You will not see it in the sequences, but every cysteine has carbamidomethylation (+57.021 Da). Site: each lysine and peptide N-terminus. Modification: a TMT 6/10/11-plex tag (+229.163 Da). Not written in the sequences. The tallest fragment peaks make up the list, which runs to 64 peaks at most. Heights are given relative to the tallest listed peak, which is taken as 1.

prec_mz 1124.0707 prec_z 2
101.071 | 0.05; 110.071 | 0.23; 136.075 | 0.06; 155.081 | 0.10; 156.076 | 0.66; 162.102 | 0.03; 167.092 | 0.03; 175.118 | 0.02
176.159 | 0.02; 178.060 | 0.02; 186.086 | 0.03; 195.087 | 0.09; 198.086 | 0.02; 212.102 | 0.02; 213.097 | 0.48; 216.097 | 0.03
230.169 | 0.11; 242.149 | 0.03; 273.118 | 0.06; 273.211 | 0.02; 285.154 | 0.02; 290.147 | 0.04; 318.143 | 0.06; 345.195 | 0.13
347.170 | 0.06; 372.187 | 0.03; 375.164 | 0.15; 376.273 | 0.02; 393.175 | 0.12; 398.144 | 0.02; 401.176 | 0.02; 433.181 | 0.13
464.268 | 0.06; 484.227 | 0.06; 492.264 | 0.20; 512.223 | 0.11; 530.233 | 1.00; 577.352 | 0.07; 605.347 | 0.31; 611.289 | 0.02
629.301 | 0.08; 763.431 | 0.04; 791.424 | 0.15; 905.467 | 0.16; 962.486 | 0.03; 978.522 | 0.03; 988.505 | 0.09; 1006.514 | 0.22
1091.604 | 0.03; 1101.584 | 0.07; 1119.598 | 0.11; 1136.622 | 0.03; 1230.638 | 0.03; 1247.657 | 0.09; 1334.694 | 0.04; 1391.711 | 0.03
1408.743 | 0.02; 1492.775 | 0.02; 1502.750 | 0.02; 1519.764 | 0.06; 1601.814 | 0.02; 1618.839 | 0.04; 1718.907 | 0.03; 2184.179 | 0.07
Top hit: DFIWNTLQSGQVVPGYGH
Confidence: high
Mods: only the fixed ones
Formula: C101[13C]4H152N25[15N]O29
Monoisotopic mass: 2246.1323 Da
Precursor mass error: -2.4 ppm
Protein match: Citrate synthase (NEMVEDRAFT_v1g82156, A7RI62)
Residues: 298-315
Taxon: Nematostella vectensis
Termini: one end was not made by the enzyme
Fragment annotation:
- 530.233: y5
- 156.076: y1
- 213.097: y2
- 605.347: b3
- 110.071: imm H
- 1006.514: b6
- 492.264: b2
- 905.467: b5
- 375.164: internal-PGYG
- 791.424: b4
- 345.195: b1
- 433.181: y4
- 1119.598: b7
- 230.169: whole tag
- 155.081: internal-PG
- 1247.657: b8
- 195.087: y2-H2O
- 988.505: b6-H2O
- 629.301: y6
- 577.352: a3
- 1101.584: b7-H2O
- 1519.764: b11
- 136.075: imm Y
- 464.268: a2
- 273.118: internal-QSG
- 318.143: internal-PGY
- 101.071: imm Q
- 1334.694: b9
- 1618.839: b12
- 763.431: a4
- 186.086: internal-GQ
- 1391.711: b10
- 216.097: internal-NT
- 1230.638: b8-NH3
- 242.149: internal-LQ
- 372.187: internal-SGQV
- 1091.604: a7
- 978.522: a6
- 401.176: internal-QSGQ
- 1502.750: b11-NH3
- 198.086: internal-NT-H2O
- 285.154: internal-GQV
- 1601.814: b12-NH3

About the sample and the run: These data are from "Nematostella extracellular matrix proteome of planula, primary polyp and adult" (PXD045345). Organism of origin: Nematostella vectensis. Conditions of this sample: material: decellularized mesoglea (extracellular matrix). The sample was digested using trypsin. Data were collected on Q Exactive.